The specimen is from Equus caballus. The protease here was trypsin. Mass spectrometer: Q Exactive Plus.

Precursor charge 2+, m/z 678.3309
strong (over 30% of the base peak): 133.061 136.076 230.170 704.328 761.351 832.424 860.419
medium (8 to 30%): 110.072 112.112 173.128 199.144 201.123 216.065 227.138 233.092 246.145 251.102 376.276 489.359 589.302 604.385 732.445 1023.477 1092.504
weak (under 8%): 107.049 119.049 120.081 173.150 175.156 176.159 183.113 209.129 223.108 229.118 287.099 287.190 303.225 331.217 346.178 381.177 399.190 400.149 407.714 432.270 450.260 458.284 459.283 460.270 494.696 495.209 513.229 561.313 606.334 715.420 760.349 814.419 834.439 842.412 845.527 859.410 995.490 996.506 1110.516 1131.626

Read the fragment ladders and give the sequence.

For precursor m/z 678.3309 and charge 2+: neutral mass 1354.647 Da.

b series, reading in from the N-terminus, initial value a proton (1.007):
b1 331.217: +330.210 = T with the terminal +229.16
b3 589.302: +258.085 = possibly E + E
b4 704.328: +115.026 = D
b5 761.351: +57.023 = G
b6 860.419: +99.068 = V
b7 1023.477: +163.058 = Y
b8 1110.516: +87.039 = S
What is left from the last b ion to MH+ less water: 227.13 = a gap that could be A + R, or L/I + N, or Q + V

That gives [TMT6plex]-T[258.085]DGVYS[227.13]; these steps do not settle the rest.

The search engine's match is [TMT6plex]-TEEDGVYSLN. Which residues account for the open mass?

EE accounts for the 258.085 gap (calc. 258.085).
LN accounts for the 227.13 gap (calc. 227.127).
Total: 1354.646 Da calculated, 1354.647 Da from the precursor.

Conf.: 0.99
Ion assignments: 136.076 = Imm-Y | 761.351 = b5+ | 860.419 = b6+ | 133.061 = y1+ | 230.170 = cleaved tag | 832.424 = a6+ | 704.328 = b4+ | 173.128 = internal-SL-CO | 1092.504 = b8-H2O+ | 233.092 = internal-YS-H2O | 246.145 = y2+ | 1023.477 = b7+ | 201.123 = internal-SL | 589.302 = b3+ | 251.102 = internal-YS | 331.217 = b1+ | 1110.516 = b8+ | 229.118 = y2-NH3+ | 995.490 = a7+ | 223.108 = internal-YS-CO | 842.412 = b6-H2O+ | 561.313 = a3+ | 183.113 = internal-SL-H2O | 432.270 = a2+ | 303.225 = a1+